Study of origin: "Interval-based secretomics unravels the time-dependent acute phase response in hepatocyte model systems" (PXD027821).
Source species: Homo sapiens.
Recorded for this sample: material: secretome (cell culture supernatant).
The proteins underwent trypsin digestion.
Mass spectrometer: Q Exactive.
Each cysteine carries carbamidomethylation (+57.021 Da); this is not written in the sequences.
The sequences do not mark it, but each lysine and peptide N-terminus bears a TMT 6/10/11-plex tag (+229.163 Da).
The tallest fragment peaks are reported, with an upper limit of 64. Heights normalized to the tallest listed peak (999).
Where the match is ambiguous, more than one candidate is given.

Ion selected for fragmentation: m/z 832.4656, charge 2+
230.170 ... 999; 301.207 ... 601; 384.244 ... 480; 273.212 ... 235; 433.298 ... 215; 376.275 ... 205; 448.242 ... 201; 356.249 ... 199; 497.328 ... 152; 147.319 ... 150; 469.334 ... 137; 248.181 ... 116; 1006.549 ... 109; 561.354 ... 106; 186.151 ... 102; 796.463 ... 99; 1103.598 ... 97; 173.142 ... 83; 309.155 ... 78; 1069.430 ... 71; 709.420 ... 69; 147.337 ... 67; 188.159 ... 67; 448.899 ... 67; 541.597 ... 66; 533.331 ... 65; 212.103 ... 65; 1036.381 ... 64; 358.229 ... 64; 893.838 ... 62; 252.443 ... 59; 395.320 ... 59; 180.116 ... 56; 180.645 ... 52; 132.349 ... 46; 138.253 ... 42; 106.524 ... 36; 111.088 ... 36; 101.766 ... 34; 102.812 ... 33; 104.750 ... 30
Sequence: AM[+15.9949]LPPNSFQGK, firm
Chemical formula: C69[13C]8H124N16[15N]2O20S; Calculated monoisotopic mass: 1662.9169 Da; Explained intensity: 64%; Bonds covered: 7 of 10; Taxon: Homo sapiens
Peak labels:
- 230.170: tag ion
- 301.207: b1
- 384.244: b2-CH4SO
- 273.212: a1
- 433.298: y2
- 376.275: y1
- 448.242: b2
- 497.328: b3-CH4SO
- 1006.549: y7
- 561.354: y3
- 1103.598: y8
- 309.155: internal PPN
- 533.331: a3